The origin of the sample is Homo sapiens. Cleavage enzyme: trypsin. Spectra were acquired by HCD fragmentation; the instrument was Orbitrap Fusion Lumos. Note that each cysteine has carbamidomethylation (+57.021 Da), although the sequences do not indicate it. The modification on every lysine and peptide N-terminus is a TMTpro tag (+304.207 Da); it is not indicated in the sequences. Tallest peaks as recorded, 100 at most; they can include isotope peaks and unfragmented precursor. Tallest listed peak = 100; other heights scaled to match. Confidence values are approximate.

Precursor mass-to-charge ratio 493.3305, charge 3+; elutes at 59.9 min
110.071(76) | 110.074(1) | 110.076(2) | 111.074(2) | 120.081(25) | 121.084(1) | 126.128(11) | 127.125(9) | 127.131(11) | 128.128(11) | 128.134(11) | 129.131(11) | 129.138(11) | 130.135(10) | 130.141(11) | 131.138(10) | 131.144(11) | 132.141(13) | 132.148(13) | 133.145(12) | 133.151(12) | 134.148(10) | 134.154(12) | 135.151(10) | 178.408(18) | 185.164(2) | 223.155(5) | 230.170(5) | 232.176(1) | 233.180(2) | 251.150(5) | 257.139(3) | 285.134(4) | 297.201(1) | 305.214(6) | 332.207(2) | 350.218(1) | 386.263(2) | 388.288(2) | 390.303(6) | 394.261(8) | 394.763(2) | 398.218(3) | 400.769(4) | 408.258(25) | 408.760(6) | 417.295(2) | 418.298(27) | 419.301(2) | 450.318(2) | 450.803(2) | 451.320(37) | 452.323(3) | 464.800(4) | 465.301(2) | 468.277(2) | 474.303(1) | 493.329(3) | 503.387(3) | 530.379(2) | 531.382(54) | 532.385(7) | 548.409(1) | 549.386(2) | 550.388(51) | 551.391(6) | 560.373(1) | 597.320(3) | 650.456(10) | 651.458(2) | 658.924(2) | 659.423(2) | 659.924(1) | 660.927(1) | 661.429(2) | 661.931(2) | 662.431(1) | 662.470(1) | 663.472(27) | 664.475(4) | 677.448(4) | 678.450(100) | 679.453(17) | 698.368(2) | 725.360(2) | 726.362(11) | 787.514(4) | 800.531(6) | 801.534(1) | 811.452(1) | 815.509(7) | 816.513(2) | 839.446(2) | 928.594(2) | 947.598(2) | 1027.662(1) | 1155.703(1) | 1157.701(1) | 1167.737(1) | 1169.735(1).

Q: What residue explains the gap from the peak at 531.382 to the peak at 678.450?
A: A gap of 147.068 fits phenylalanine (F), residue mass 147.068.

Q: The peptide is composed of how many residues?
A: A total of 7 residues.

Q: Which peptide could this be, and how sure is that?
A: LIFHLVK - 95% / LLFHLVK - 5%

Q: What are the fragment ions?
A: [(451.320, "y1"), (550.388, "y2"), (663.472, "y3"), (800.531, "y4"), (400.769, "y4++"), (947.598, "y5"), (474.303, "y5++"), (418.298, "b1"), (531.382, "b2"), (678.450, "b3"), (815.509, "b4"), (408.258, "b4++"), (928.594, "b5"), (464.800, "b5++"), (1027.662, "b6"), (390.303, "a1"), (503.387, "a2"), (650.456, "a3"), (787.514, "a4"), (493.329, "precursor+++"), (223.155, "HL-CO internal"), (251.150, "HL internal"), (257.139, "FH-CO internal"), (285.134, "FH internal"), (350.218, "HLV internal"), (398.218, "IFH internal"), (110.071, "imm. H"), (120.081, "imm. F"), (305.214, "cleaved tag"), (126.128, "reporter ion"), (127.125, "reporter ion"), (127.131, "reporter ion"), (128.128, "reporter ion"), (128.134, "reporter ion"), (129.131, "reporter ion"), (129.138, "reporter ion"), (130.135, "reporter ion"), (130.141, "reporter ion"), (131.138, "reporter ion"), (131.144, "reporter ion"), (132.141, "reporter ion"), (132.148, "reporter ion"), (133.145, "reporter ion"), (133.151, "reporter ion"), (134.148, "reporter ion"), (134.154, "reporter ion"), (135.151, "reporter ion"), (111.074, "imm. H isotope"), (121.084, "imm. F isotope"), (408.760, "b4++ isotope"), (419.301, "b1 isotope"), (452.323, "y1 isotope"), (465.301, "b5++ isotope"), (532.385, "b2 isotope"), (551.391, "y2 isotope"), (651.458, "a3 isotope"), (664.475, "y3 isotope"), (679.453, "b3 isotope"), (801.534, "y4 isotope"), (816.513, "b4 isotope")]

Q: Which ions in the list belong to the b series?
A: b1, b2, b3, b4, b5 and b6.